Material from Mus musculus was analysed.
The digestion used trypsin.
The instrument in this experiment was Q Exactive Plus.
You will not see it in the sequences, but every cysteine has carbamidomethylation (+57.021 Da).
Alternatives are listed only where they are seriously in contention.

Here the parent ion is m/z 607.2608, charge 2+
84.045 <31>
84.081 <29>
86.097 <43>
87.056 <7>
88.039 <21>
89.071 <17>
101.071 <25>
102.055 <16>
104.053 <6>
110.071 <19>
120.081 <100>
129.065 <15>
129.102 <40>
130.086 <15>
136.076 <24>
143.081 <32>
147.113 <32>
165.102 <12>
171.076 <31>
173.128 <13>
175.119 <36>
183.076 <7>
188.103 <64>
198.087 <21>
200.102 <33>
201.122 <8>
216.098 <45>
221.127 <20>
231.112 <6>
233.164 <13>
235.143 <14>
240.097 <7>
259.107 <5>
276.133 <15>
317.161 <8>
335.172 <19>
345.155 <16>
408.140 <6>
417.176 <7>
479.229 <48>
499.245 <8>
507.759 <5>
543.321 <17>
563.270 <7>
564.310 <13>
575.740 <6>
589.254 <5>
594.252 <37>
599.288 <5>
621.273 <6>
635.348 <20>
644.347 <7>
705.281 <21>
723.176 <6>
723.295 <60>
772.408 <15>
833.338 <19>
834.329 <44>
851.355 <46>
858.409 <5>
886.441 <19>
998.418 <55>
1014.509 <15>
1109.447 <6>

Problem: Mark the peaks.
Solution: y1 at 147.113 | y3 at 335.172 | y5 at 479.229 | y6 at 594.252 | y7 at 723.295 | y8 at 851.355 | y9 at 998.418 | b2 at 216.098 | y1-18 at 129.102 | y1-17 at 130.086 | y3-18 at 317.161 | y5-18^2 at 231.112 | y7-18 at 705.281 | y8-18 at 833.338 | y8-17 at 834.329 | y8-18^2 at 417.176 | b2-18 at 198.087 | b3-18 at 345.155 | a1 at 87.056 | a2 at 188.103 | int FQ at 276.133 | imm. E-18 at 84.045 | imm. K-17 at 84.081 | imm. D at 88.039 | imm. Q at 101.071 | imm. E at 102.055 | imm. M at 104.053 | imm. F at 120.081

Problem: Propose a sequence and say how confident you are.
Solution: NTFQEDGSGMK (almost certain)

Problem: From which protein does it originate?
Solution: Protein Smaug homolog 2 (Samd4b, Q80XS6), residues 292 to 302.

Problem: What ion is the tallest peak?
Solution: m/z: 120.081 | Ion: imm. F | Description: the immonium ion of phenylalanine

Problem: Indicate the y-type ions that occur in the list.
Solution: y1, y3, y5, y6, y7, y8 and y9.

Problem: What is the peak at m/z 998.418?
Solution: The ion y9 accounts for m/z 998.418: the last 9 residues (FQEDGSGMK), charge 1+.